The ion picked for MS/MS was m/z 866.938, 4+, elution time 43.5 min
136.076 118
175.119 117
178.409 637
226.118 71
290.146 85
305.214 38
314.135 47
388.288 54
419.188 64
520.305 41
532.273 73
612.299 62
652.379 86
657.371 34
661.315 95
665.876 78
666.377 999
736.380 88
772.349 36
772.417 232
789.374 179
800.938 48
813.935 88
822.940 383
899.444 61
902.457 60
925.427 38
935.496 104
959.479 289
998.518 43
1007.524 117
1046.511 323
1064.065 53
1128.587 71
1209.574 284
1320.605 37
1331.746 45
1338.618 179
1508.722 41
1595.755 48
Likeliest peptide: [TMTpro]-SQSEYK[TMTpro]PDTPQSGLEYSGIQELEDR (very strong)
Chemical formula: C137[13C]14H236N34[15N]4O54
Calculated mass: 3463.7240 Da
Explained intensity: 83%
Bond coverage: 20 of 24
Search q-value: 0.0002
Source protein: Serine/threonine-protein kinase N2 (PKN2, Q16513)
Protein's organism: Homo sapiens
Neutral mass: 3463.723 Da
Residues whose order the peaks leave open: S1-Q2, S3-E4, P7-D8, P10-Q11
Peaks accounted for:
136.076 118 immonium Y
175.119 117 y1
178.409 637 ?
226.118 71 int PQ
290.146 85 y2
305.214 38 cleaved tag
314.135 47 int PDT
388.288 54 ?
419.188 64 y3
520.305 41 b2
532.273 73 y4
612.299 62 int PQSGLE
652.379 86 ?
657.371 34 b6-H2O++
661.315 95 y5
665.876 78 ?
666.377 999 b6++
736.380 88 b4
772.349 36 y6-NH3
772.417 232 b8++
789.374 179 y6
800.938 48 ?
813.935 88 b9-H2O++
822.940 383 b9++
899.444 61 b5
902.457 60 y7
925.427 38 ?
935.496 104 b11++
959.479 289 y8
998.518 43 b13-H2O++
1007.524 117 b13++
1046.511 323 y9
1064.065 53 b14++
1128.587 71 b15++
1209.574 284 y10
1320.605 37 y11-H2O
1331.746 45 b6
1338.618 179 y11
1508.722 41 y13
1595.755 48 y14

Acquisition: Sampled organism(s): Homo sapiens. Sample conditions: strain: HCT116; material: cell lysate; extract: soluble fraction after 48-58 °C heat gradient; multiplexed treatments: water control, O-acetyl-ADP-ribose, ADP-ribose, nicotinamide, NAD, AMP (1 mM each). Enzyme used for proteolysis: trypsin. Setup: Orbitrap Fusion Lumos, HCD.